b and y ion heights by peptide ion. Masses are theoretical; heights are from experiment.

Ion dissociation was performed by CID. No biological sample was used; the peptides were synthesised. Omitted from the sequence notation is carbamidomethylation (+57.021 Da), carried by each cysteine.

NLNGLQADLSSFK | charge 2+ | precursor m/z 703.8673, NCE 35
228.134 15 b2+
294.181 5 y2+
342.177 5 b3+
381.213 21 y3+
399.199 9 b4+
468.245 30 y4+
504.772 2 y9++
512.283 17 b5+
581.329 24 y5+
590.304 25 y11++
640.341 16 b6+
646.846 19 y12++
696.356 26 y6+
711.378 2 b7+
767.393 68 y7+
826.405 8 b8+
895.452 100 y8+
939.489 9 b9+
1008.536 20 y9+
1026.521 10 b10+
1065.557 62 y10+
1113.553 2 b11+
1179.600 80 y11+
1260.622 5 b12+

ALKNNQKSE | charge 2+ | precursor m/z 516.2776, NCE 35
148.060 3 y1+
185.128 6 b2+
235.092 24 y2+
313.223 5 b3+
335.188 2 b6++
360.170 3 y6++
363.187 9 y3+
399.235 15 b7++
424.217 100 y7++
427.266 8 b4+
442.751 41 b8++
480.759 15 y8++
491.246 9 y4+
541.309 5 b5+
605.289 11 y5+
669.368 15 b6+
719.332 33 y6+
797.463 44 b7+
847.427 23 y7+
884.495 6 b8+

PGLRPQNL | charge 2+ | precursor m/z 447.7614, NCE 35
155.081 4 b2+
246.145 6 y2+
268.166 2 b3+
325.193 5 b6++
374.203 5 y3+
382.214 100 b7++
424.267 31 b4+
471.256 15 y4+
627.357 6 y5+
649.378 19 b6+
740.441 8 y6+
763.421 7 b7+
797.463 13 y7+

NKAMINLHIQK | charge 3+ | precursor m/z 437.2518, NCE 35
147.113 6 y1+
243.145 3 b2+
263.161 8 y4++
275.171 3 y2+
314.182 10 b3+
319.703 5 y5++
336.679 1 b6++
376.724 5 y6++
388.255 15 y3+
393.221 2 b7++
445.223 7 b4+
461.750 13 b8++
498.787 25 y8++
518.292 6 b9++
525.314 24 y4+
534.305 20 y9++
558.307 4 b5+
582.321 15 b10++
598.353 100 y10++
638.398 5 y5+
672.350 8 b6+
752.441 6 y6+
785.434 3 b7+
865.525 1 y7+
922.493 1 b8+